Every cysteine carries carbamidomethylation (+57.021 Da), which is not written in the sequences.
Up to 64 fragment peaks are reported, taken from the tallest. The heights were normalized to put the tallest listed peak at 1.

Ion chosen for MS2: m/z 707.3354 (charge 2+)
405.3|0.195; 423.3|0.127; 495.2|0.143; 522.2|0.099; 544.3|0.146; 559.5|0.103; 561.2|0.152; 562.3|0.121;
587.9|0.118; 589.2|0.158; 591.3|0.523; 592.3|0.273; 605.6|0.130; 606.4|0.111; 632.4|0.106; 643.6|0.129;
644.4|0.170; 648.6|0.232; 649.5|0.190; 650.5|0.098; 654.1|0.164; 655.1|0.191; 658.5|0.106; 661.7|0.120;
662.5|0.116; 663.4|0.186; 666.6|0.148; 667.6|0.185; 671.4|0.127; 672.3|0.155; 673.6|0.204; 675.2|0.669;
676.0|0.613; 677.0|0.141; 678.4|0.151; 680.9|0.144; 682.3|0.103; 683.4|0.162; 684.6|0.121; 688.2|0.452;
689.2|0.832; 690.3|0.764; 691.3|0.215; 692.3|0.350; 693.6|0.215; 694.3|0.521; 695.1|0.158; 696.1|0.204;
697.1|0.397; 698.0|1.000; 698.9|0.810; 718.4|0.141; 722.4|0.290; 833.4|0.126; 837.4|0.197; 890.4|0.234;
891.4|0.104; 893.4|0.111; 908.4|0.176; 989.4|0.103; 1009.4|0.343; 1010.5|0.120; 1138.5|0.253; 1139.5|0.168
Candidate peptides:
- M(+15.99)KETADNYLGQK [0.99]
PTMs: oxidation on M1
Chemical formula: C59H96N16O22S
Calculated monoisotopic mass: 1412.6606 Da
Bonds covered: 5 of 11
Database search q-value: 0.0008
Precursor neutral mass: 1412.656 Da
Residues whose order the peaks leave open: M1-K2, N7-K12
Labelled peaks:
ion	m/z
b3	405.3
y5-NH3	591.3
y5-NH3 iso1	592.3
b6	692.3
precursor-H2O++	698.0
y6	722.4
y7	837.4
y8-H2O	890.4
y8	908.4
y9	1009.4
y9 iso1	1010.5
y10	1138.5

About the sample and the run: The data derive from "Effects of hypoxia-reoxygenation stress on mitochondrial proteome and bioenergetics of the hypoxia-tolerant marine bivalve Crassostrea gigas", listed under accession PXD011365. The sample is from Magallana gigas. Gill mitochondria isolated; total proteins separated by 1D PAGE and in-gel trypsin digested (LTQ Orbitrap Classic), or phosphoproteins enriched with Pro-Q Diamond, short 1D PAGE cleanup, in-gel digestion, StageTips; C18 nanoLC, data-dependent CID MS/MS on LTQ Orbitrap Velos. Experimental condition: material: gill mitochondria; extract: phosphoprotein-enriched mitochondrial proteins. The sample was digested using trypsin. Fragment masses are of low resolution, good to about 0.5 m/z.